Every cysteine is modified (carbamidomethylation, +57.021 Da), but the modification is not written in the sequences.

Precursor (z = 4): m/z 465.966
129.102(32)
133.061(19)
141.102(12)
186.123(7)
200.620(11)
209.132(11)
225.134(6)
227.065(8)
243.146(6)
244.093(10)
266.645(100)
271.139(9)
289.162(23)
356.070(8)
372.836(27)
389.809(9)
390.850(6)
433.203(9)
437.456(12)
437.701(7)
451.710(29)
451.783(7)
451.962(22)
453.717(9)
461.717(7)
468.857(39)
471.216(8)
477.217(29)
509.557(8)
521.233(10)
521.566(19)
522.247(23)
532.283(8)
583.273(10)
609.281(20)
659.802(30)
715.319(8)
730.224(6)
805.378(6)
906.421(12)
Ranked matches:
1. GK(gg)DQTSSHTSADDKNR | confident, 99%
PTMs: a diglycine remnant of ubiquitin on K2
Molecular formula: C71H117N27O32
Calculated monoisotopic mass: 1859.8358 Da
Matched intensity: 56%
Bond coverage: 10 of 15
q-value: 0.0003
Species: Mus musculus
Order not fixed by the main ion series: D3-Q4, S10-D12, N15-R16
Ion assignments: {"289.162": "y2+", "209.132": "y3++", "532.283": "y4+", "266.645": "y4++", "805.378": "y7+", "906.421": "y8+", "453.717": "y8++", "522.247": "y9++", "609.281": "y11++", "659.802": "y12++", "521.233": "y14+++", "451.710": "y15++++", "200.620": "y3-NH3++", "715.319": "y13-NH3++", "243.146": "internal KN", "244.093": "internal DQ", "451.962": "y15++++ M+1", "521.566": "y14+++ M+1"}

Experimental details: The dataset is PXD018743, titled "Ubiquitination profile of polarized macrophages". Biological source: Mus musculus. Recorded for this sample: material: macrophages; treatment: lipopolysaccharide; extract: K-ε-GG ubiquitin remnant peptide enrichment. The proteins were cleaved with trypsin. MS instrument: Q Exactive | fragmentation: HCD.